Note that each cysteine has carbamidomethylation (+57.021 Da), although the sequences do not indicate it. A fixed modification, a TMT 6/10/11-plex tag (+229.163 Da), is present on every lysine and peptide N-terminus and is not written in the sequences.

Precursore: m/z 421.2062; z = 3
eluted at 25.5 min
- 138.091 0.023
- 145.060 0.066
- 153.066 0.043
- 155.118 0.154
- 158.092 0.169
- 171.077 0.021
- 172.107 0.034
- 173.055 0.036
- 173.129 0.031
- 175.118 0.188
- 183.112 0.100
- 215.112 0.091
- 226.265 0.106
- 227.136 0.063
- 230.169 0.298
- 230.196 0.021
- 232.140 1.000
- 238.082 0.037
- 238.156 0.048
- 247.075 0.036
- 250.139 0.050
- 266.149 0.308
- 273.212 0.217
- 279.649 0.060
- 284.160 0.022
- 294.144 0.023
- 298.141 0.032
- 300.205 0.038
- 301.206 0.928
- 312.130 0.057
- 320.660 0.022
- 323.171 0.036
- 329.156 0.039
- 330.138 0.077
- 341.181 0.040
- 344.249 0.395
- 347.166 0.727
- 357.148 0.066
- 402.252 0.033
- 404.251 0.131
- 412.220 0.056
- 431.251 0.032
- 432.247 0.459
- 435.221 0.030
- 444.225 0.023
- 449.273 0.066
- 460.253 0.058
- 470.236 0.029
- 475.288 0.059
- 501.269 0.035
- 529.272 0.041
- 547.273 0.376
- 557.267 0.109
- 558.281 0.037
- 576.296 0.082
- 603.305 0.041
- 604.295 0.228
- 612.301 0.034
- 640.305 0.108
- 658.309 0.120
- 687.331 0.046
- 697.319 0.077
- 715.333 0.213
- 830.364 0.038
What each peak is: DG-CO internal 145.060; y1-NH3 158.092; DG internal 173.055; y1 175.118; y2-NH3 215.112; whole tag 230.169; y2 232.140; a1 273.212; b1 301.206; y3-H2O 329.156; y3-NH3 330.138; y3 347.166; a2 404.251; b2 432.247; y4 460.253; a3 501.269; y6-H2O 658.309; a5 687.331; b5-H2O 697.319; b5 715.333; y8 830.364
Top hit: AMN[-17.0265]GESLDGR (0.70)
Measured neutral mass: 1260.597 Da

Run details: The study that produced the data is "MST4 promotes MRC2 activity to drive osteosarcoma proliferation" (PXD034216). The sample originates from Homo sapiens. Sample details: strain: SaOS-2; material: osteosarcoma cells; tmt mix: MST4 overexpression and empty vector control, three replicates each. Protease for the digest: trypsin. The measurements used Orbitrap Fusion as the mass spectrometer and HCD for fragmentation.